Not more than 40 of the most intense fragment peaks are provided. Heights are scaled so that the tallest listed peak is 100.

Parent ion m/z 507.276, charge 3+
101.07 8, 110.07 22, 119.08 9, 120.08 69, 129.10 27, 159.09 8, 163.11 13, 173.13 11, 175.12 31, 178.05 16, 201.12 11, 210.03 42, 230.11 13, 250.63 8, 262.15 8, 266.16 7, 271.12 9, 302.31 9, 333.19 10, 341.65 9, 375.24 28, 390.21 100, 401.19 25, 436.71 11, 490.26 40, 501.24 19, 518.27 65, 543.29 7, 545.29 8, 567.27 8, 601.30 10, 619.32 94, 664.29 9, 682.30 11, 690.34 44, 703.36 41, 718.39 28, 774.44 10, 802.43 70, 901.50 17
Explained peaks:
m/z 175.12: y1
m/z 262.15: y2
m/z 333.19: y3
m/z 390.21: y4
m/z 518.27: y5
m/z 619.32: y6
m/z 718.39: y7
m/z 545.29: b4
m/z 703.36: b6
m/z 802.43: b7
m/z 901.50: b8
m/z 501.24: y5-NH3
m/z 250.63: y5-H2O^2+
m/z 774.44: a7
m/z 173.13: VT-CO internal
m/z 201.12: VT internal
m/z 230.11: TQ internal
m/z 101.07: imm(Q)
m/z 159.09: imm(W)
Candidate sequences: {"KMWVTGVVTQGASR": "99%"}
Matched intensity: 57%
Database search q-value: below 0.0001
Protein match: Lactadherin (MFGE8, Q95114)
Organism: Bos taurus
Neutral mass: 1518.806 Da

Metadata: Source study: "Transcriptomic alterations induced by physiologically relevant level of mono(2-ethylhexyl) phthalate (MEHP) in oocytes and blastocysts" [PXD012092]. Sample species: Bos taurus. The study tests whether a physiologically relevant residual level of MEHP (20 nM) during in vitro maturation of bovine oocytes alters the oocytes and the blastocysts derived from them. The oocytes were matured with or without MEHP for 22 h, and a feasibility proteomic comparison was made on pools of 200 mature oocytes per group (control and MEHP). Sample conditions: material: in vitro matured oocytes (pool of 200). The protein sample was treated with trypsin for digestion. Measurements were performed with Q Exactive as the instrument.